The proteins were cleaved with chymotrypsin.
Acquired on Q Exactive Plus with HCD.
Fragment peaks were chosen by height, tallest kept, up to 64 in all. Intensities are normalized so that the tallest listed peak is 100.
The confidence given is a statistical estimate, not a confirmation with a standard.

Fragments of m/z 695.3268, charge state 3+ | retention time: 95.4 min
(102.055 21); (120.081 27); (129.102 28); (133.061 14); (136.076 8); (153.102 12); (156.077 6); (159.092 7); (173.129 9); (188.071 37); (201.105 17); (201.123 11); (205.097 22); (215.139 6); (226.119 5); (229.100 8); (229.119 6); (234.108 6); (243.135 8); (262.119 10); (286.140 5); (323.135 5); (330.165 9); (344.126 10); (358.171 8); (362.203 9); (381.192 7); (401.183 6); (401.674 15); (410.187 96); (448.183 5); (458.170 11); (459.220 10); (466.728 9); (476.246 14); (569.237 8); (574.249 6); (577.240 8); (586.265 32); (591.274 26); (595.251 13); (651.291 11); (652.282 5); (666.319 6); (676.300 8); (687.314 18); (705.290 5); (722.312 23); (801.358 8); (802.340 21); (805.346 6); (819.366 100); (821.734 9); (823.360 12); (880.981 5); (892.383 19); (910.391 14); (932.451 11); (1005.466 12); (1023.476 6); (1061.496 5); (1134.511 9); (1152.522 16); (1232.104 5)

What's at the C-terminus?
Asparagine [N].

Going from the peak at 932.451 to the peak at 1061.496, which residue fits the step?
gap=129.045; residue=glutamate (E); residue mass=129.043

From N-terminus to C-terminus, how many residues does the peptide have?
It has 19 residues.

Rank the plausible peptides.
FGGFGEVESIELPMDNKTN
Probability correct: 0.99

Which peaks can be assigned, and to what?
819.366 y7; 410.187 y7^2+; 586.265 PMDNK internal; 120.081 Imm-F; 591.274 y5; 722.312 y6; 205.097 b2; 102.055 Imm-E; 802.340 y7-NH3; 892.383 b9-H2O; 687.314 y12-NH3^2+; 201.105 PM-CO internal; 1152.522 b11; 401.674 y7-NH3^2+; 910.391 b9; 133.061 y1; 476.246 y4; 595.251 b6; 1005.466 b10-H2O; 823.360 b8; 458.170 PMDN internal; 201.123 SI internal; 932.451 y8; 459.220 y4-NH3; 344.126 PMD internal; 262.119 b3; 1134.511 b11-H2O; 330.165 ESI internal; 466.728 y8^2+; 173.129 SI-CO internal; 362.203 y3; 577.240 b6-H2O; 801.358 y7-H2O; 358.171 DNK internal; 243.135 IE internal; 229.100 PM internal; 574.249 y5-NH3; 215.139 IE-CO internal; 229.119 EV internal; 234.108 y2; 1023.476 b10; 401.183 y7-H2O^2+; 805.346 b8-H2O; 286.140 GEV internal; 1061.496 y9; 705.290 y6-NH3

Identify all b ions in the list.
b2, b3, b6, b8, b9, b10 and b11.

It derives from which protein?
Heterogeneous nuclear ribonucleoprotein D0 (HNRNPD, Q14103), residues 202 to 220.

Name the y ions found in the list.
y1, y2, y3, y4, y5, y6, y7, y8 and y9.

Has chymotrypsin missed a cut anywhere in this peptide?
2 missed, following F1 and F4.